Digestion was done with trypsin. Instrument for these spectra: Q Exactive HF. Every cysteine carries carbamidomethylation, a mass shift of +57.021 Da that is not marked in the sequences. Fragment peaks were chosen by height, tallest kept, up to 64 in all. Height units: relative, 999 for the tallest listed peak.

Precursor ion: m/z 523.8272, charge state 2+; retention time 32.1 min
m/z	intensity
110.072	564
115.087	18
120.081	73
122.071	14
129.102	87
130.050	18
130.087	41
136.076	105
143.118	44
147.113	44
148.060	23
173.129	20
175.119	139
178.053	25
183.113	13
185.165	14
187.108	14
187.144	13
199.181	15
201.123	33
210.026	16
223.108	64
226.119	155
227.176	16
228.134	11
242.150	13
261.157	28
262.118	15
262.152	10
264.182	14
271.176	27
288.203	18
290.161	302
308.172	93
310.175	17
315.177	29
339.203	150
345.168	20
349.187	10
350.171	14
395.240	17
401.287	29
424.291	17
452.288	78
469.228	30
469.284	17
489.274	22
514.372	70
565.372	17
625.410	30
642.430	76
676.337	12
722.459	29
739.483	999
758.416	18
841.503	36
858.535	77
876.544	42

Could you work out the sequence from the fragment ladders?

The precursor at m/z 523.8272 with charge 2+ has a neutral mass of 1045.640 Da.

We read the y series from the C-terminus, starting from water plus a proton (19.018):
y1 175.119: +156.101 = R
y2 288.203: +113.084 = L/I
y3 401.287: +113.084 = L/I
y4 514.372: +113.085 = L/I
y5 642.430: +128.058 = Q
y6 739.483: +97.053 = P
y7 876.544: +137.061 = H
The last y ion falls 170.10 short of MH+, which corresponds to possibly A + V, or G + L/I (order not shown)

Reading, N- to C-terminus: <170.10>HPQLLLR (unresolved stretches are given as masses). Leu and Ile weigh the same, so both are written L.

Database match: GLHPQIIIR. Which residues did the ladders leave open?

- GL: calculated 170.106, observed 170.10
The peptide's calculated mass is 1045.640 Da.

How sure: very high
Peak annotations: 110.072 -> immonium H, 143.118 -> a2+, 175.119 -> y1+, 199.181 -> int(II-CO), 226.119 -> int(PQ), 227.176 -> int(II), 242.150 -> int(QI), 271.176 -> y2-NH3+, 288.203 -> y2+, 290.161 -> b3-H2O+, 308.172 -> b3+, 315.177 -> b6-NH3++, 339.203 -> int(PQI), 401.287 -> y3+, 452.288 -> int(PQII), 514.372 -> y4+, 565.372 -> int(PQIII), 625.410 -> y5-NH3+, 642.430 -> y5+, 722.459 -> y6-NH3+, 739.483 -> y6+, 876.544 -> y7+